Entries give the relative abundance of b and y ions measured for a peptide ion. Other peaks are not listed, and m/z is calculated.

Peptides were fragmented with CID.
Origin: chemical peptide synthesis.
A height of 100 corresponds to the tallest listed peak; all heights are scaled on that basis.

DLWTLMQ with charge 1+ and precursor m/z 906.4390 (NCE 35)
pk 391.201 2 (y3)
pk 415.198 2 (b3)
pk 492.249 7 (y4)
pk 516.245 7 (b4)
pk 629.329 48 (b5)
pk 678.328 8 (y5)
pk 760.370 100 (b6)

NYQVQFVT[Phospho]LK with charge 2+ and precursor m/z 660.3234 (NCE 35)
pk 260.197 9 (y2)
pk 278.114 31 (b2)
pk 344.177 8 (y5++)
pk 406.172 55 (b3)
pk 408.207 1 (y6++)
pk 441.211 100 (y3)
pk 457.741 2 (y7++)
pk 505.241 48 (b4)
pk 521.770 14 (y8++)
pk 540.279 19 (y4)
pk 603.302 41 (y9++)
pk 633.299 17 (b5)
pk 687.348 53 (y5)
pk 780.367 10 (b6)
pk 815.406 28 (y6)
pk 879.436 64 (b7)
pk 914.475 80 (y7)
pk 1042.533 45 (y8)
pk 1060.450 2 (b8)
pk 1173.534 11 (b9)

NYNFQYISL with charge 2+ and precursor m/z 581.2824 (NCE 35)
pk 219.134 63 (y2)
pk 278.114 5 (b2)
pk 332.218 13 (y3)
pk 392.156 2 (b3)
pk 495.281 43 (y4)
pk 539.225 13 (b4)
pk 623.340 7 (y5)
pk 667.283 46 (b5)
pk 770.408 3 (y6)
pk 830.347 27 (b6)
pk 884.451 18 (y7)
pk 943.431 100 (b7)
pk 1030.463 23 (b8)

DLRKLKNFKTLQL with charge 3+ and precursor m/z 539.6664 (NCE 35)
pk 229.118 2 (b2)
pk 260.160 5 (y2)
pk 385.219 2 (b3)
pk 432.253 5 (y7++)
pk 434.772 5 (b7++)
pk 474.292 7 (y4)
pk 496.300 100 (y8++)
pk 508.306 7 (b8++)
pk 513.314 16 (b4)
pk 572.353 14 (b9++)
pk 602.387 9 (y5)
pk 622.877 14 (b10++)
pk 626.398 9 (b5)
pk 679.419 45 (b11++)
pk 694.940 5 (y11++)
pk 743.449 48 (b12++)
pk 749.456 9 (y6)
pk 754.493 7 (b6)
pk 863.499 16 (y7)